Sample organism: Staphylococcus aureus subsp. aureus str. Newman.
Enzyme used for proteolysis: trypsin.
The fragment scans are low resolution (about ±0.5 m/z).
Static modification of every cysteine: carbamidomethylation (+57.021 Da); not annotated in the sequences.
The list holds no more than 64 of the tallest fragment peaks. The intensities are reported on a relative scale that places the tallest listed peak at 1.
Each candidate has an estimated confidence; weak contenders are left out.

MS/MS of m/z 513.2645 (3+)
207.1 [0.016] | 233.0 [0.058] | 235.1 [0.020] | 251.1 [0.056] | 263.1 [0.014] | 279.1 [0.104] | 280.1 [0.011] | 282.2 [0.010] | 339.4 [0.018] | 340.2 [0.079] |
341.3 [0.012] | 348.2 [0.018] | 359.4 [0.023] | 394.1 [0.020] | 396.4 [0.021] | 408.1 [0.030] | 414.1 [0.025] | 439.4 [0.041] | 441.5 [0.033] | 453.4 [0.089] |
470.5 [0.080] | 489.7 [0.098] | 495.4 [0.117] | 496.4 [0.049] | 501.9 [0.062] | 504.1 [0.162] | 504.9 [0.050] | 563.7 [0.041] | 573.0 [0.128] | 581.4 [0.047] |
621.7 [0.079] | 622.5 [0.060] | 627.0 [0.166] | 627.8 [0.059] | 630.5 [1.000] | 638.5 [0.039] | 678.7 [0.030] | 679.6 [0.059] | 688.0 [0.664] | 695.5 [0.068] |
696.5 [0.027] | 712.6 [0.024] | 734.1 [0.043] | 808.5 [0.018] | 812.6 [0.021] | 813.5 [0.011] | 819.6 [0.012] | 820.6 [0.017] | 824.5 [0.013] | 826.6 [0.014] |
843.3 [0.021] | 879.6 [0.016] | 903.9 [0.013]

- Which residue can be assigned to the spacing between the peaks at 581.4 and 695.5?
  Peak-to-peak difference 114.1; matches asparagine (N), residue mass 114.0.

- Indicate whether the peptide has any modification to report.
  Yes, the peptide carries a heavy SILAC label on K5 and a heavy SILAC label on K13.

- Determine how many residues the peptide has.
  The peptide has 13 residues.

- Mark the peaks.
  340.2 is y3 | 453.4 is y4 | 581.4 is y5 | 695.5 is y6 | 808.5 is y7 | 879.6 is y8 | 573.0 is y10(2+) | 630.5 is y11(2+) | 688.0 is y12(2+) | 279.1 is b2 | 470.5 is b8-H2O(2+) | 251.1 is a2 | 696.5 is y6 iso1

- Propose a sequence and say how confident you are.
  {"YDDEK[+8.0142]ALNQLGQK[+8.0142]": 0.99}

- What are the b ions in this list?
  b2.